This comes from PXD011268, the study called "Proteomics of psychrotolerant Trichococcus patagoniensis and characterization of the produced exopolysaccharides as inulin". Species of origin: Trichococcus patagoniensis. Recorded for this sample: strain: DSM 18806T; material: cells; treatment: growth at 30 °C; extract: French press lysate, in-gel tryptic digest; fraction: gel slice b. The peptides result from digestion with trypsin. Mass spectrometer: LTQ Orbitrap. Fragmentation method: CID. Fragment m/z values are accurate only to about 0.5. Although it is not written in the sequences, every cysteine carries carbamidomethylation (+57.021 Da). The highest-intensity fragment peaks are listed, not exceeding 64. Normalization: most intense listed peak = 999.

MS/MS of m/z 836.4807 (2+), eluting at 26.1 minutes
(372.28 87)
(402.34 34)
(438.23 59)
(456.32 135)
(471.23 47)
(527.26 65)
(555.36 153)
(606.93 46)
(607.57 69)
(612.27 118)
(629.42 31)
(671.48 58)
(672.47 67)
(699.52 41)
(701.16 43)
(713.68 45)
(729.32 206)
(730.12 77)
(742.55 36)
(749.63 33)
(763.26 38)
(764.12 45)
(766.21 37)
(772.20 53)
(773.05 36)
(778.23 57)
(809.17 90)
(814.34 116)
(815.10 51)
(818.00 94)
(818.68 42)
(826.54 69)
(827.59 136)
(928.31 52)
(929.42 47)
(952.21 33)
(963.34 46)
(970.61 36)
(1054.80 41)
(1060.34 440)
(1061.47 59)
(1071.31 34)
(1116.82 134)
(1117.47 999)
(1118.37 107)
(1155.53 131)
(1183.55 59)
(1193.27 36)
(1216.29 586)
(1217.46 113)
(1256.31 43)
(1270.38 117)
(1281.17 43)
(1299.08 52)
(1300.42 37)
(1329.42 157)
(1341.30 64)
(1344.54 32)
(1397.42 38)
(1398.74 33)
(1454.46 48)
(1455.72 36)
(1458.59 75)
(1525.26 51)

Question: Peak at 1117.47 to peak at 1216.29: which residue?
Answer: With a residue mass of 99.07, valine (V) matches the gap of 98.82.

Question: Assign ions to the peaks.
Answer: {"y11": 1117.47, "y12": 1216.29, "y10": 1060.34, "y14^2+": 729.32, "y13": 1329.42, "b5": 555.36, "precursor-H2O^2+": 827.59, "b4": 456.32, "b6": 612.27, "b12": 1270.38, "y12 13C": 1217.46, "y11 13C": 1118.37, "a5": 527.26, "b4-H2O": 438.23, "y10 13C": 1061.47, "b14": 1454.46, "y9": 963.34, "b8": 766.21}

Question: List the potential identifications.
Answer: VDKIVGPGNQYVALAK
Estimated probability: 0.99